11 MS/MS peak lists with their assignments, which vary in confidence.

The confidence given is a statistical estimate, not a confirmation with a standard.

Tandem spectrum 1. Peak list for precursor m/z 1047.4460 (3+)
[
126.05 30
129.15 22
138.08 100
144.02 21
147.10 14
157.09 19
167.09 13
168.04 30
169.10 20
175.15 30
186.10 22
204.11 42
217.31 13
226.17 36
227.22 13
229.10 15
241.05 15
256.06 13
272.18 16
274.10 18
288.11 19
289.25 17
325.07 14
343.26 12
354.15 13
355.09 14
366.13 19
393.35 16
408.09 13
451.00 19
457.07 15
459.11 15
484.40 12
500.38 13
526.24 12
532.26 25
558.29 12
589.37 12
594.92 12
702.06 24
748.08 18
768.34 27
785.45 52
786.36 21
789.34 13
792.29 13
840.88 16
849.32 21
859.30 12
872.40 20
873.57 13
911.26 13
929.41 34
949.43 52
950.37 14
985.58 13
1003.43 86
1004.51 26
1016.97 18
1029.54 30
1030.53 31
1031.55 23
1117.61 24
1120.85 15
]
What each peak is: no ion series assigned
Potential peptides: unidentified

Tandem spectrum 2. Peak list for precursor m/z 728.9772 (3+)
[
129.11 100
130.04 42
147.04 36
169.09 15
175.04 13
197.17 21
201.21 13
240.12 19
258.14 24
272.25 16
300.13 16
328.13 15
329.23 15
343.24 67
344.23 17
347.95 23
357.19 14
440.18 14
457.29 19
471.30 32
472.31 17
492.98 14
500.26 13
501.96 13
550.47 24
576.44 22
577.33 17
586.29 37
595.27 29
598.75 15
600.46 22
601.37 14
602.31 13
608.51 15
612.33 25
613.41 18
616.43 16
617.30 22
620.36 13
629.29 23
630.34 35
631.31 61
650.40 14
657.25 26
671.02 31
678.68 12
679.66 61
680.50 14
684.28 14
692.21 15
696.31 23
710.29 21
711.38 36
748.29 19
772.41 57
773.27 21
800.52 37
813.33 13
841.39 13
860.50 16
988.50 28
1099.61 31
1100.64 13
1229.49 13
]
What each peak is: 129.11 b3++ or y1-H2O, 147.04 y1, 169.09 b2-NH3, 240.12 b3-NH3, 328.13 b4, 329.23 b7++, 343.24 y3, 440.18 b5-NH3, 457.29 b5, 471.30 y4, 492.98 y9-H3PO4++, 550.47 y10-H3PO4++, 586.29 b6, 600.46 y5, 629.29 a7, 657.25 b7, 679.66 b14-H3PO4++, 684.28 b13-H2O++, 696.31 p-H3PO4+++, 772.41 b8, 773.27 b8 iso1, 800.52 y7 or y14++, 841.39 b9-H2O, 988.50 b10
Potential peptides:
- KGAAEEADSEDS[+79.9663]DAEEKPVK - fairly confident, 95%

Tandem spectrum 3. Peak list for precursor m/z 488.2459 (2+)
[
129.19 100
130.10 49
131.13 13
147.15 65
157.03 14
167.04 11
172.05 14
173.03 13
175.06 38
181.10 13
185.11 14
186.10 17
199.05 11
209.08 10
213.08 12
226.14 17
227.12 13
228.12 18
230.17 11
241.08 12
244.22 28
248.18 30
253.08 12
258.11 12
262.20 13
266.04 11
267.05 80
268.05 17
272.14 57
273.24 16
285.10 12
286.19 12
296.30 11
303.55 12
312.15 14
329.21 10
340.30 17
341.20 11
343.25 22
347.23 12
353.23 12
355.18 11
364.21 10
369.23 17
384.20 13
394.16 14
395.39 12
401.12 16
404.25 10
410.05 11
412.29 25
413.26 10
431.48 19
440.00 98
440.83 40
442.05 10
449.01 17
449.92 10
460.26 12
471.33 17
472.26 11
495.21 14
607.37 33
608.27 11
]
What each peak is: 157.03 y1-H2O, 172.05 a2, 175.06 y1, 272.14 y2, 369.23 y3, 440.00 y4, 440.83 y4 iso1
Potential peptides:
- KAS[+79.9663]APAPPR selected as M+1 - leaning, 70%
- something else - doubtful, 30%

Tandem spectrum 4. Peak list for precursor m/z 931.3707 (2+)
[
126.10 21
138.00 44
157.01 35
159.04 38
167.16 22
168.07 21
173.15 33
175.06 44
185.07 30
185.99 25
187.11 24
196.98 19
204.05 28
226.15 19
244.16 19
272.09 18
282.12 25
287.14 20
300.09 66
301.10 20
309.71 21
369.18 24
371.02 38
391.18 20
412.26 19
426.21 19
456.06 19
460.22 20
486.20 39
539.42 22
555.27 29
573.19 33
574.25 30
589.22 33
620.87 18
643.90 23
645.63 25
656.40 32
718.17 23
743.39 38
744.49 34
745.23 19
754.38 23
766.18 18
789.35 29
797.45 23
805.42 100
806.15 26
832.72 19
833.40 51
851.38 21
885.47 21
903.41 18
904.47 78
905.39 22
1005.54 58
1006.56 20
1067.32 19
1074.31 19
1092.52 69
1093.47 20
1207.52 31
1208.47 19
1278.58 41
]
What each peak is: 157.01 y1-H2O, 159.04 a2, 175.06 y1, 287.14 y2-NH3, 371.02 b4, 391.18 y3, 460.22 y4-H3PO4, 486.20 b5, 589.22 y5-H3PO4, 718.17 y6-H3PO4, 805.42 y7-H3PO4, 903.41 y7, 904.47 y8-H3PO4, 905.39 y8-H3PO4 iso1, 1005.54 y9-H3PO4, 1006.56 y9-H3PO4 iso1, 1092.52 y10-H3PO4, 1093.47 y10-H3PO4 iso1, 1207.52 y11-H3PO4, 1208.47 y11-H3PO4 iso1, 1278.58 y12-H3PO4
Potential peptides:
- VSPSDADSTVSEES[+79.9663]SER - fairly confident, 85%
- VSPSDADSTVSEESS[+79.9663]ER - doubtful, 15%
The fragments leave the site open.

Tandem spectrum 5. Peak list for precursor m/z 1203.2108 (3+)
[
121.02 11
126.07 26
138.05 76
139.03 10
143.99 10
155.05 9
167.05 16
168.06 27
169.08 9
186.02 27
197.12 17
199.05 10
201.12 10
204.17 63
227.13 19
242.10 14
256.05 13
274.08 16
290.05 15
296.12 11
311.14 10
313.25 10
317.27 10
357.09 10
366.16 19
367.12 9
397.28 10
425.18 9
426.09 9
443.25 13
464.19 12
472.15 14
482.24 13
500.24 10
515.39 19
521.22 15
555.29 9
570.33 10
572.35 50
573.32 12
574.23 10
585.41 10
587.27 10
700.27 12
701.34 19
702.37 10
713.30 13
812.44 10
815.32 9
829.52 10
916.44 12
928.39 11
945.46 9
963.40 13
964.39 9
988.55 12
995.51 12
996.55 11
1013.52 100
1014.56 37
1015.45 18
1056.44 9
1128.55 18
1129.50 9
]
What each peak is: no ion series assigned
Potential peptides: no reliable match

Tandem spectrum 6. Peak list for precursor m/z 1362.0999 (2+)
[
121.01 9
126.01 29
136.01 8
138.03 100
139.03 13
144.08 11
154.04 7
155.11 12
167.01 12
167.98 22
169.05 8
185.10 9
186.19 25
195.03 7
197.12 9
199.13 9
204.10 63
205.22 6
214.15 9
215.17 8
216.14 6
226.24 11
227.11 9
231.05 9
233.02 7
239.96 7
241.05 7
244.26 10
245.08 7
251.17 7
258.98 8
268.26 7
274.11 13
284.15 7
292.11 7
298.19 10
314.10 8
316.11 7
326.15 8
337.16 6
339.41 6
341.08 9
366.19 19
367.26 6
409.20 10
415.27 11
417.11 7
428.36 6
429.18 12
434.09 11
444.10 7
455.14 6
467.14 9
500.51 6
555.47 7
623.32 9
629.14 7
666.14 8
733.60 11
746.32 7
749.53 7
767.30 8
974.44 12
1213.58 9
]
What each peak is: no ion series assigned
Potential peptides: not identified

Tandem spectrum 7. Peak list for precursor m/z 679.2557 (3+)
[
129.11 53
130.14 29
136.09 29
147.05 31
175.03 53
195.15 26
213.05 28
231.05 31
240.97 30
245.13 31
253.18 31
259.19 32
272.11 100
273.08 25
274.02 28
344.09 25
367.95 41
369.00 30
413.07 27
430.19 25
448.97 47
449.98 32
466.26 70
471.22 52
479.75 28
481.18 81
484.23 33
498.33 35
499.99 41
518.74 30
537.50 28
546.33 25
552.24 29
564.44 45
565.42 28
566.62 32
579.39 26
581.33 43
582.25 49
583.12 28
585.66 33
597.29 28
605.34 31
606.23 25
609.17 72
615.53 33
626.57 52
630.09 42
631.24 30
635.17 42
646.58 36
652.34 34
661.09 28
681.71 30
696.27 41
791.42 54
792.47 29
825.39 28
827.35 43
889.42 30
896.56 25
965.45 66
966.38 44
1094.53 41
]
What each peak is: no ion series assigned
Potential peptides: no reliable match

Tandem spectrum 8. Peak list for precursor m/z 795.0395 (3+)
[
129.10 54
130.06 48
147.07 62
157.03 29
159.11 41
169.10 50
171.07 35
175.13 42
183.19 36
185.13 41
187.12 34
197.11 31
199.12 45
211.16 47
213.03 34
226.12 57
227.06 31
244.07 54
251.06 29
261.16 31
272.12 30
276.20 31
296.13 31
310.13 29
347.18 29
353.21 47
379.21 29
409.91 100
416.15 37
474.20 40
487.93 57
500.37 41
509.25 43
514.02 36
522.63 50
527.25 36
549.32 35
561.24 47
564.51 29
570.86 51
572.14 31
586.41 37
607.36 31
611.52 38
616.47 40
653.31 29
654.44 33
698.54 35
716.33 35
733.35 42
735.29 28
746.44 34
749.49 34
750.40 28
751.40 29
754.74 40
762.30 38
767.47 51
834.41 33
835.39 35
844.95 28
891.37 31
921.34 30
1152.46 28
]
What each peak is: 129.10 y1-H2O, 147.07 y1, 183.19 a2, 211.16 b2, 261.16 y2, 310.13 b3, 379.21 b4-H2O, 474.20 y4, 561.24 y5, 616.47 b12++, 733.35 y7, 762.30 p-H3PO4+++, 834.41 y8, 921.34 y9, 1152.46 y12
Potential peptides:
- LPVSVDSS[+79.9663]PPTAGSSSTTASNVNK - doubtful, 35%
- LPVSVDSSPPT[+79.9663]AGSSSTTASNVNK - doubtful, 25%
- LPVSVDSSPPTAGSS[+79.9663]STTASNVNK - doubtful, 15%
- LPVSVDSSPPTAGS[+79.9663]SSTTASNVNK - doubtful, 10%
- something else - doubtful, 15%
The fragments leave the site open.

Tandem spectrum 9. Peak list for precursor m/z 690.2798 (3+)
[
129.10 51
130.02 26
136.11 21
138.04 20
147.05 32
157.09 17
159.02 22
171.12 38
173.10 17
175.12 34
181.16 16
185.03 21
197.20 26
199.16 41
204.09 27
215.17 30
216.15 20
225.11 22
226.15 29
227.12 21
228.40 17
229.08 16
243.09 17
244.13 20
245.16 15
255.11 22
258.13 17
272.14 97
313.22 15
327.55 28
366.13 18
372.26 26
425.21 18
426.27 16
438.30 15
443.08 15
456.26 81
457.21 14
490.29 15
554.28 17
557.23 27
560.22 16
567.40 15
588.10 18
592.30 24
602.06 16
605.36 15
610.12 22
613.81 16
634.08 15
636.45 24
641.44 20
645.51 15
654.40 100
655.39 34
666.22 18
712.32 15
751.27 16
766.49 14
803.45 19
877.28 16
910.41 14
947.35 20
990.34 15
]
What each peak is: no ion series assigned
Potential peptides: no peptide assigned

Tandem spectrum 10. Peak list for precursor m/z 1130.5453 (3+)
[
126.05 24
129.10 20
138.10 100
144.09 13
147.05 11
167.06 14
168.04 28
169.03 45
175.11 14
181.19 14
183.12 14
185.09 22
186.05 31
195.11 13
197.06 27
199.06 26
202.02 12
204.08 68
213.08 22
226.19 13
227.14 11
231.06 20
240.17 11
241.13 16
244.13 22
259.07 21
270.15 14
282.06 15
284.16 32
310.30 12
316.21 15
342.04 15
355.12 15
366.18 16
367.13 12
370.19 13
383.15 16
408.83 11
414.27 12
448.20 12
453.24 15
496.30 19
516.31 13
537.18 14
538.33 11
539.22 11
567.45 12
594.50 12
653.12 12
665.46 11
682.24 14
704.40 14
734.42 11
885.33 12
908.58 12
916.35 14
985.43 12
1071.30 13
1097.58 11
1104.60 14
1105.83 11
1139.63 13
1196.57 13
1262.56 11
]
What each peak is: no ion series assigned
Potential peptides: no confident match

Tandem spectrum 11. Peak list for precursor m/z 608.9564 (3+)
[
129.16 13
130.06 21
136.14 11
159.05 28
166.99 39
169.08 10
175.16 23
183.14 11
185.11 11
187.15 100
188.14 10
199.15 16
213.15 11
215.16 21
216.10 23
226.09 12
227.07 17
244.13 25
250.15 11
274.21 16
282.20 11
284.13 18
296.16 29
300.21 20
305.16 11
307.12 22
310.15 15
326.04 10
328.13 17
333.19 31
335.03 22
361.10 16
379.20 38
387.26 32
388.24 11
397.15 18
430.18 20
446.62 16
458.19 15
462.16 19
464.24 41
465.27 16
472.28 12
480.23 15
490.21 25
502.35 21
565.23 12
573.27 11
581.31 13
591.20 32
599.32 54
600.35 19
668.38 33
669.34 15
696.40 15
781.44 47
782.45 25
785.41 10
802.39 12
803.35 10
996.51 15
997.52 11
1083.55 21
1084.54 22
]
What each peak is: 159.05 imm W, 175.16 y1, 187.15 a2, 215.16 b2, 274.21 y2, 300.21 y5++, 387.26 y3, 388.24 y3 iso1, 458.19 b4, 502.35 y4, 581.31 y5-H2O, 591.20 y10++, 599.32 y5, 600.35 y5 iso1, 668.38 y6-H3PO4, 669.34 y6-H3PO4 iso1, 781.44 y7-H3PO4, 782.45 y7-H3PO4 iso1, 1083.55 y10-H3PO4
Potential peptides:
- TLNEWSSQIS[+79.9663]PDLVR - fairly confident, 95%

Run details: Sampled organism(s): Mus musculus. Measurements were performed with Orbitrap Fusion Lumos as the instrument. Fragment tolerance: 0.5 m/z.